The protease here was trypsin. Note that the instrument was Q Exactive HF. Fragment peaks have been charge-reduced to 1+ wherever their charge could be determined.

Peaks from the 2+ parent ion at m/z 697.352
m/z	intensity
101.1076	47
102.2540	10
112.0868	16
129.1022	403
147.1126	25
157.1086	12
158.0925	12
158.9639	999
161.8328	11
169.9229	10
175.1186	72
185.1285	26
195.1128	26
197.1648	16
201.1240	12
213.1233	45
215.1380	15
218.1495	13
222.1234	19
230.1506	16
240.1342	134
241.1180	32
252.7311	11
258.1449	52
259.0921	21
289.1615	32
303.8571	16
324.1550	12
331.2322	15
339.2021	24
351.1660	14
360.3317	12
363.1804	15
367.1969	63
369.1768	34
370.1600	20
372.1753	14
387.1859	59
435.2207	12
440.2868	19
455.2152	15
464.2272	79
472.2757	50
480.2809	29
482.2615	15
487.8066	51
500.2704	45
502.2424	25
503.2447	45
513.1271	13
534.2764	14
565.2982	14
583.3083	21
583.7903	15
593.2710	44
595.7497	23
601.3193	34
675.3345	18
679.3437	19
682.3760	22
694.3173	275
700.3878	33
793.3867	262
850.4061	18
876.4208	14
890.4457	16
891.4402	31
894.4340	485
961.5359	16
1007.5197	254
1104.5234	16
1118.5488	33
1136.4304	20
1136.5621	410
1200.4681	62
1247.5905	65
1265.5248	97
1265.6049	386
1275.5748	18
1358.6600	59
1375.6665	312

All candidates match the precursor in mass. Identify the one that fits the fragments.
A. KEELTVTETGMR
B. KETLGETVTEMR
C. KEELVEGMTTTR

The answer is A, KEELTVTETGMR.

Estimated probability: 0.99
Matched peaks: 175.12 [y1], 363.18 [y3], 464.23 [y4], 593.27 [y5], 694.32 [y6], 793.39 [y7], 894.43 [y8], 1007.52 [y9], 1136.56 [y10], 1265.60 [y11], 258.14 [b2], 387.19 [b3], 500.27 [b4], 601.32 [b5], 700.39 [b6], 157.11 [y1-H2O], 158.09 [y1-NH3], 876.42 [y8-H2O], 1118.55 [y10-H2O], 1247.59 [y11-H2O], 240.13 [b2-H2O], 241.12 [b2-NH3], 369.18 [b3-H2O], 370.16 [b3-NH3], 482.26 [b4-H2O], 583.31 [b5-H2O], 682.38 [b6-H2O], 101.11 [a1], 230.15 [a2], 472.28 [a4], 201.12 [int. TV], 215.14 [int. LT], 259.09 [int. EE], 372.18 [int. EEL], 112.09 [immonium R-NH3]